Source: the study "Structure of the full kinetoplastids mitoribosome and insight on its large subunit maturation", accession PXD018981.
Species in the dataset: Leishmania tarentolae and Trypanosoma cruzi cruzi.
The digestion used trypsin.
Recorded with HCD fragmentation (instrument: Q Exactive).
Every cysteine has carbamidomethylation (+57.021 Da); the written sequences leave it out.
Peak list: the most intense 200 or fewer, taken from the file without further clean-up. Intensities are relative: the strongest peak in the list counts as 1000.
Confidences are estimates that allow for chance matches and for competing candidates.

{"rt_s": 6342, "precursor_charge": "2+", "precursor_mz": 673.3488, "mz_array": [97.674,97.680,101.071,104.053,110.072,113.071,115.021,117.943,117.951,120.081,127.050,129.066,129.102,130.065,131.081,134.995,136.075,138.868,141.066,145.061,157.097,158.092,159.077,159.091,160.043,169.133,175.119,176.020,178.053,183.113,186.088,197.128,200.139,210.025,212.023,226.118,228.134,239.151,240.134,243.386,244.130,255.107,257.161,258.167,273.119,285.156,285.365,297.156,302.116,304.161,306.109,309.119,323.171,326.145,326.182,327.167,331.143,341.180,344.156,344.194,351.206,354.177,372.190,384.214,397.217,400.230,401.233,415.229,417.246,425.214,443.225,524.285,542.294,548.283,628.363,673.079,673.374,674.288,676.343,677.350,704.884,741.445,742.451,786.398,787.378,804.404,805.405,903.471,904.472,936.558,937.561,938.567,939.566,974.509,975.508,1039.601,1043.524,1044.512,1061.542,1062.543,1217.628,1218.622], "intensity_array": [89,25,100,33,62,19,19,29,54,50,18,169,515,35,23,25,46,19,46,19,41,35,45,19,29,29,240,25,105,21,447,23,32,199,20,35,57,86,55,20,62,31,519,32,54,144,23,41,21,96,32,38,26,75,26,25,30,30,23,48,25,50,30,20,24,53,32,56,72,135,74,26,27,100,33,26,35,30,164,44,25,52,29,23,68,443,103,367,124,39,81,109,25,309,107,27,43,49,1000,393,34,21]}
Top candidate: GAGVSAVQQMLER [very strong]
PTMs: none; Formula: C55H96N18O19S; Cleavages seen: 11 of 12; Protein's organism: Leishmania tarentolae
Assignments: 101.07: a2, 104.05: imm M, 129.07: b2, 129.10: int GV-28, 131.08: int SA-28, 141.07: int SA-18, 157.10: int GV, 158.09: a3, 159.08: int SA, 175.12: y1, 186.09: b3, 200.14: int VQ-28, 226.12: int GVS-18, 228.13: int VQ, 244.13: int GVS, 257.16: a4, 258.17: a4 13C, 285.16: b4, 304.16: y2, 344.19: a5, 354.18: b5-18, 372.19: b5, 415.23: a6, 417.25: y3, 425.21: b6-18, 443.23: b6, 524.29: b7-18, 542.29: b7, 548.28: y4, 676.34: y5, 677.35: y5 13C, 786.40: y6-18, 787.38: y6-17, 804.40: y6, 805.41: y6 13C, 903.47: y7, 904.47: y7 13C, 974.51: y8, 975.51: y8 13C, 1043.52: y9-18, 1044.51: y9-17, 1061.54: y9, 1062.54: y9 13C, 1217.63: y11, 1218.62: y11 13C